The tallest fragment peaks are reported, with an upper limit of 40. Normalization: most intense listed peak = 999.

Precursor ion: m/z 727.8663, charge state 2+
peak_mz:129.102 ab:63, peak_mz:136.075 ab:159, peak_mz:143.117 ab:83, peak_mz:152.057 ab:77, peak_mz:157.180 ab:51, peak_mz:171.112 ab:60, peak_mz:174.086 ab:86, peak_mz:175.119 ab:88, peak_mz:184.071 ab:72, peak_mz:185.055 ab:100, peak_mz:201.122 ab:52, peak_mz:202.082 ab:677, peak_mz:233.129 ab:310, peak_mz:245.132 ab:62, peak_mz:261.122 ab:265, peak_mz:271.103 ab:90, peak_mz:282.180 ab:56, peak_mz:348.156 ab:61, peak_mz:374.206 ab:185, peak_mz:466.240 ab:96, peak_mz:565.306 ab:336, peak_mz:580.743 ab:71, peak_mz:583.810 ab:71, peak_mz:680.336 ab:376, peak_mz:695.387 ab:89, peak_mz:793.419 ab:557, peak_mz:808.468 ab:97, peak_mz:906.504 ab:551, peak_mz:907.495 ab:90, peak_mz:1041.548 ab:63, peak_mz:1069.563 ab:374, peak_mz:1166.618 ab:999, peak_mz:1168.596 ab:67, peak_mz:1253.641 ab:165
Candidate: NSSPYLLDVQYR (almost certain, 99%)
Molecular formula: C65H99N17O21; Precursor mass error: -1.4 ppm; Share of listed intensity explained: 80%; Bond coverage: 9 of 11; Protein: Helicase SEN1 (SEN1, Q00416); Organism: Saccharomyces cerevisiae; Neutral mass: 1453.718 Da; Order taken from the database: N1-S2, Q10-Y11
Annotated peaks:
peak_mz:129.102 ab:63 ion:unknown, peak_mz:136.075 ab:159 ion:imm. Y, peak_mz:143.117 ab:83 ion:unknown, peak_mz:152.057 ab:77 ion:unknown, peak_mz:157.180 ab:51 ion:unknown, peak_mz:171.112 ab:60 ion:unknown, peak_mz:174.086 ab:86 ion:a2, peak_mz:175.119 ab:88 ion:y1, peak_mz:184.071 ab:72 ion:b2-H2O, peak_mz:185.055 ab:100 ion:b2-NH3, peak_mz:201.122 ab:52 ion:unknown, peak_mz:202.082 ab:677 ion:b2, peak_mz:233.129 ab:310 ion:unknown, peak_mz:245.132 ab:62 ion:unknown, peak_mz:261.122 ab:265 ion:a3, peak_mz:271.103 ab:90 ion:b3-H2O, peak_mz:282.180 ab:56 ion:unknown, peak_mz:348.156 ab:61 ion:int. SPY, peak_mz:374.206 ab:185 ion:int. PYL, peak_mz:466.240 ab:96 ion:y3, peak_mz:565.306 ab:336 ion:y4, peak_mz:580.743 ab:71 ion:unknown, peak_mz:583.810 ab:71 ion:y9++, peak_mz:680.336 ab:376 ion:y5, peak_mz:695.387 ab:89 ion:unknown, peak_mz:793.419 ab:557 ion:y6, peak_mz:808.468 ab:97 ion:unknown, peak_mz:906.504 ab:551 ion:y7, peak_mz:907.495 ab:90 ion:unknown, peak_mz:1041.548 ab:63 ion:unknown, peak_mz:1069.563 ab:374 ion:y8, peak_mz:1166.618 ab:999 ion:y9, peak_mz:1168.596 ab:67 ion:unknown, peak_mz:1253.641 ab:165 ion:y10

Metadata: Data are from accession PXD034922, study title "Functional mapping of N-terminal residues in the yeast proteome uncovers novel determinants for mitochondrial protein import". Material from Saccharomyces cerevisiae was analysed. Conditions of this sample: strain: BY4741; material: cells; genotype: ARD1-protein A tagged; treatment: bait Ard1p (NatA); extract: IgG affinity purification of translating ribosomes (sel-TRAP). Protease used: trypsin. Acquisition details: instrument Q Exactive, fragmentation HCD.